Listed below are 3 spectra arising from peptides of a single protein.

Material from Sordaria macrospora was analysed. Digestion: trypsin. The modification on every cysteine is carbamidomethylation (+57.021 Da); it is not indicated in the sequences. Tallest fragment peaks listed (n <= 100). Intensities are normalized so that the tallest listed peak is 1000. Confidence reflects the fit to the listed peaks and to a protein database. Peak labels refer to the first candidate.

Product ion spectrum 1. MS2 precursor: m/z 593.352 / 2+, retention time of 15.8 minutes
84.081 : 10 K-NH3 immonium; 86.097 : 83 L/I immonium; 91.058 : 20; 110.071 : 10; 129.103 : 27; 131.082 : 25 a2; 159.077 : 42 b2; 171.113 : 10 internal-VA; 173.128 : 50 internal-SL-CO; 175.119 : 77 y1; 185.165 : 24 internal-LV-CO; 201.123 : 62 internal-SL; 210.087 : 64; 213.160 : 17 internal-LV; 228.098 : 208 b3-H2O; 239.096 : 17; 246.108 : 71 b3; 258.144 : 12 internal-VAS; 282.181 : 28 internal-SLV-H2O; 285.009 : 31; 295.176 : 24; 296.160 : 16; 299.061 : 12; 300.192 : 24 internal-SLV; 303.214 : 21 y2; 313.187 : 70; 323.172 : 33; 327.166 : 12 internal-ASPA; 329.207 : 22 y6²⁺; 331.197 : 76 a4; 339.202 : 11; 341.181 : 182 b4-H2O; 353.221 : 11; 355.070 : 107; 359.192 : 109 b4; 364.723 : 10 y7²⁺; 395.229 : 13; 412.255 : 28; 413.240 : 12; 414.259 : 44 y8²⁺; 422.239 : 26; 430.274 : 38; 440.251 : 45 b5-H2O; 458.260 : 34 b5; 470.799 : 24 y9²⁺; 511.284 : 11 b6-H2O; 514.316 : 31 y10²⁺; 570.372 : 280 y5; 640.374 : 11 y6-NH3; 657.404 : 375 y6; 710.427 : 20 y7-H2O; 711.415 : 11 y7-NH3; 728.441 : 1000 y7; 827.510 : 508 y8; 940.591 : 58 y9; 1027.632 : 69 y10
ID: GTSLVASPAVKR
Confidence in the match: high

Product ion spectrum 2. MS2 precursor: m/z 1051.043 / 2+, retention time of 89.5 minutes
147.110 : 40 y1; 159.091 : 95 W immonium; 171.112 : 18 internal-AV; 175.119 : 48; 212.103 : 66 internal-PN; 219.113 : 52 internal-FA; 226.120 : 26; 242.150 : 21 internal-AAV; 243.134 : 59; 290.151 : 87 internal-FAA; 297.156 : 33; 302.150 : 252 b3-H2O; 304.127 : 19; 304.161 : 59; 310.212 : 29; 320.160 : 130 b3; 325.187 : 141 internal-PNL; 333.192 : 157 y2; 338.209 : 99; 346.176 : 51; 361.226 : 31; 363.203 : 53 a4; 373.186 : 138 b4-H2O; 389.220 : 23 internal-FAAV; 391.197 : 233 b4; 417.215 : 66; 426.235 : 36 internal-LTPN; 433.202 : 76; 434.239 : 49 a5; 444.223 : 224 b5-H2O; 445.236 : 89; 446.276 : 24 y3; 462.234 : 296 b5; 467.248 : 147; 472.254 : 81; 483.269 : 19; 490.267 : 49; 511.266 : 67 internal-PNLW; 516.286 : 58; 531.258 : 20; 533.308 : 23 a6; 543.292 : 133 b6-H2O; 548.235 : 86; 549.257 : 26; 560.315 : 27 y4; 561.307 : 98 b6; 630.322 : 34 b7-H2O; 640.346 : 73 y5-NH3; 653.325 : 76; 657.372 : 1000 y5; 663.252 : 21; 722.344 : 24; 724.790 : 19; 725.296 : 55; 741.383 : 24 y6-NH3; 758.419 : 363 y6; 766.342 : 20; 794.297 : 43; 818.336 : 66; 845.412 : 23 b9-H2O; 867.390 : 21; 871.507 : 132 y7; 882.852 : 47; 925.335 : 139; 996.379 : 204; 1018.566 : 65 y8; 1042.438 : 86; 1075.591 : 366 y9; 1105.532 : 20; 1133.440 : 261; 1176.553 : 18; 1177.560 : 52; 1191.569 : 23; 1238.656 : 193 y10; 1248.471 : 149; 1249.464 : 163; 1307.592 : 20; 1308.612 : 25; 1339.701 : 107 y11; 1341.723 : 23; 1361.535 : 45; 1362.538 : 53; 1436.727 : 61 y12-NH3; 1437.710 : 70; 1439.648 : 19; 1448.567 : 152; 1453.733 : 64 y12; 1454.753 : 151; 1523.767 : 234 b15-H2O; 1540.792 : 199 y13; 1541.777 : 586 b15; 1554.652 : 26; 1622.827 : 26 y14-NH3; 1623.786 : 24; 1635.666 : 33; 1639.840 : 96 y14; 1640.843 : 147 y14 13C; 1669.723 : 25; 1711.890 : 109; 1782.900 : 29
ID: ATFAAVSNTYGFLTPNLWK
Confidence in the match: high

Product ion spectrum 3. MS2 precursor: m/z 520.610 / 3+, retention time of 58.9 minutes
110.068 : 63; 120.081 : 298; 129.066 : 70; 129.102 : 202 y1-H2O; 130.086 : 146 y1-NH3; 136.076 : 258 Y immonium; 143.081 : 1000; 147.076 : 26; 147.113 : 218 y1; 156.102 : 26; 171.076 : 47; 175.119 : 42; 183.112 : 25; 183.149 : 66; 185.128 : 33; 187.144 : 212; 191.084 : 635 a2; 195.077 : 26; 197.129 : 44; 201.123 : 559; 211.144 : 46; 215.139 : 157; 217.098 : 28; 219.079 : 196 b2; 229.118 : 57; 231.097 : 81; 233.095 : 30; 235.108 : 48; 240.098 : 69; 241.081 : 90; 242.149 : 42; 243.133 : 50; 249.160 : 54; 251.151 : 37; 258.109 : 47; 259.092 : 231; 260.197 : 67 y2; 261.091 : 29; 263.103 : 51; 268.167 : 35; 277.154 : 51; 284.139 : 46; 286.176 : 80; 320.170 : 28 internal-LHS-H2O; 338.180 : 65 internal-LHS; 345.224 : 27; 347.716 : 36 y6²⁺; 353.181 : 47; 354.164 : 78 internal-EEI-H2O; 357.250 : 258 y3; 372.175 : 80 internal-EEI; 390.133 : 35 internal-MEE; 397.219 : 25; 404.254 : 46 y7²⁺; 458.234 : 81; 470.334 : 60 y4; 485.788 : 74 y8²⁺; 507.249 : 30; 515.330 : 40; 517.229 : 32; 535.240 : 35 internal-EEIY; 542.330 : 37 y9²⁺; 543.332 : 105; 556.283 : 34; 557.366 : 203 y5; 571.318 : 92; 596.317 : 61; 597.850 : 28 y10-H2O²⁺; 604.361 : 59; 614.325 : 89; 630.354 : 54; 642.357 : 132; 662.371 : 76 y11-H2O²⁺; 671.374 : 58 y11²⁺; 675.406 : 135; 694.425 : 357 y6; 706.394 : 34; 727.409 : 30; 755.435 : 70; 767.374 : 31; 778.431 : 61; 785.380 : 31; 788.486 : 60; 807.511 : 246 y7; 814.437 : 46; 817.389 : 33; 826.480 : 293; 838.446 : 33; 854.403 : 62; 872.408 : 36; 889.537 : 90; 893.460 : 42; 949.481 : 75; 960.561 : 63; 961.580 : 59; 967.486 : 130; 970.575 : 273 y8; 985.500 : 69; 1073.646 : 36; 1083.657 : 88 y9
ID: SMEEIYLHSLPIK
Confidence in the match: high

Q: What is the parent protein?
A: Small ribosomal subunit protein uS5 (SMACR_07419, A0A8S8ZMB3).

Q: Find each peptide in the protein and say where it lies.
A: SMEEIYLHSLPIK (62-74), GTSLVASPAVKR (185-196), ATFAAVSNTYGFLTPNLWK (223-241).

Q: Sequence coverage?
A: 44 of its 265 residues (17%).